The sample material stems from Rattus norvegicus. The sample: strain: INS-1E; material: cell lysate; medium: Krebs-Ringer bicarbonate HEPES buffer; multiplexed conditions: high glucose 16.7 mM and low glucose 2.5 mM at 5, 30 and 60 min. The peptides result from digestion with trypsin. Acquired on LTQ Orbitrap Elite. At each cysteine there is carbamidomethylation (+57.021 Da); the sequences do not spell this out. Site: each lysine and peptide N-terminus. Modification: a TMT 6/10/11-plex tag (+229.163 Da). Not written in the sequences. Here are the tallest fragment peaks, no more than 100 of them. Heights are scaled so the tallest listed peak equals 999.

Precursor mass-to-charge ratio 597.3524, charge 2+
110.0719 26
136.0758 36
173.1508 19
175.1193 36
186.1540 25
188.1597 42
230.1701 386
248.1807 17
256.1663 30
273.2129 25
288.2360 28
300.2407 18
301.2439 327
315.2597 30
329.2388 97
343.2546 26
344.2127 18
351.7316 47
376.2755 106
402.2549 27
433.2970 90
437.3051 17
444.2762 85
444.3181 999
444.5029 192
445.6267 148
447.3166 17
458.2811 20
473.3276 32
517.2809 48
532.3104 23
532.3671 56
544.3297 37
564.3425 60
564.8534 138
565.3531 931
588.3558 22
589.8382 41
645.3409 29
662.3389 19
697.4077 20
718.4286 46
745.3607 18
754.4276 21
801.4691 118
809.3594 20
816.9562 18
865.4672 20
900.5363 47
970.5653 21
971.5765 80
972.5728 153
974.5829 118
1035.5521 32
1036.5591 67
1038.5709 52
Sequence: VM(+15.99)GEVGK
Chance of being right: 0.90
Close rivals: none in contention
Theoretical neutral mass: 1192.6891 Da
Matched intensity: 43%
Backbone bonds with an ion: 5 of 6
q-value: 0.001
Fragment ions:
y1 376.2755
y2 433.2970
y3 532.3671
y5 718.4286
y6 865.4672
b1 329.2388
b4 662.3389
y6-CH4SO 801.4691
b5-CH4SO 697.4077
b6-CH4SO 754.4276
a1 301.2439
precursor-CH4SO++ 565.3531
tag ion 230.1701